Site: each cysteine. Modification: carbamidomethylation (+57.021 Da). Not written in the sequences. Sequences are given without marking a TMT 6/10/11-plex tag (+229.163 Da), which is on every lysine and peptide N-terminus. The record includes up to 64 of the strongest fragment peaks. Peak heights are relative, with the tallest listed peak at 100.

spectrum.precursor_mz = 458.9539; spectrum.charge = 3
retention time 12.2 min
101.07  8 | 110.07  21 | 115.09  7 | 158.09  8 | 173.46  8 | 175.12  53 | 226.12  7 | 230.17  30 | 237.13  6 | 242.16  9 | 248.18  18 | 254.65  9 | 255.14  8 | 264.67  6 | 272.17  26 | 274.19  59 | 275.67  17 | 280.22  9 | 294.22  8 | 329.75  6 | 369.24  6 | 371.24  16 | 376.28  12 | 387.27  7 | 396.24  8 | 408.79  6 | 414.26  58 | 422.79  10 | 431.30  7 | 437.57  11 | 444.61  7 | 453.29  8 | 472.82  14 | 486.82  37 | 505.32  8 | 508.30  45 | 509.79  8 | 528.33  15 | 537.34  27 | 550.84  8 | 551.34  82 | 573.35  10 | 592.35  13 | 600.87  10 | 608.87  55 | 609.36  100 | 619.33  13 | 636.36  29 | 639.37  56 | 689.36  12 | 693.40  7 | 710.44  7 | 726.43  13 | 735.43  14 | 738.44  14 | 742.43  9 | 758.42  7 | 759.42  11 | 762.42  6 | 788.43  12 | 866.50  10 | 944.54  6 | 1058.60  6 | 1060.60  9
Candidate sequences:
#1 KVSAQEVR - almost certain, 99%
Molecular formula: C54[13C]8H109N15[15N]2O17; Monoisotopic mass: 1373.8396 Da; Mass error: +0.2 ppm; Matched intensity: 29%; Backbone bonds with an ion: 7 of 7; Protein match: Ezrin (EZR, P15311); Residues: 64-71; Organism: Homo sapiens; Measured neutral mass: 1373.840 Da; Residues the ladder does not order: none
Assignments:
y1: 175.12
y2: 274.19
y6: 689.36
y7: 788.43
b1^2: 294.22
b3^2: 387.27
b4^2: 422.79
b5^2: 486.82
b6^2: 551.34
b7^2: 600.87
y1-NH3: 158.09
immonium Q: 101.07
cleaved tag: 230.17

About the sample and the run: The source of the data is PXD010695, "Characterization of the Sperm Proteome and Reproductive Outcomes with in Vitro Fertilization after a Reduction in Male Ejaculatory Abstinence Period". The sample analysed here came from Homo sapiens. Sample conditions: material: sperm from semen; clinical group: normal. enzyme=trypsin. Acquisition: HCD on Orbitrap Fusion.